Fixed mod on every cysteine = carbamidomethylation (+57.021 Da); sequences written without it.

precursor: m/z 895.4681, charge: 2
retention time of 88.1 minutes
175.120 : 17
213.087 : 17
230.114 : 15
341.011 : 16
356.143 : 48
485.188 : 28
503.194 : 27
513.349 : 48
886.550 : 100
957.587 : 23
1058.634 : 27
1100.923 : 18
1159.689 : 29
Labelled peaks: y1 +R 175.120, y4 +PLK 513.349, y7 +PIY 886.550, y8 +A 957.587, y9 +T 1058.634, y10 +T 1159.689, b4 503.194, b3-H2O 356.143, b4-H2O 485.188, int. QT 230.114
Rank 1: [+42.0106]-TETEQTTAPIYPLKR
Confidence in the match: 99%
Not ruled out: none close
Error: -2.3 ppm
Intensity explained: 88%
Bonds covered: 7 of 14
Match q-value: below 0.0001
Measured neutral mass: 1788.922 Da
Order not shown by the fragments: T1-E4, P9-Y11, P12-K14

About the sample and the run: This one is from Caenorhabditis elegans. The sample: material: whole animals, neuronal proteins labelled by TurboID; genotype: pan-neuronal pkc-1(A160E) gain of function; pan-neuronal TurboID; time: young adult; extract: streptavidin-enriched proteins, total peptides. The proteins had been digested by trypsin. The instrument was Q Exactive HF, and the fragmentation method was HCD.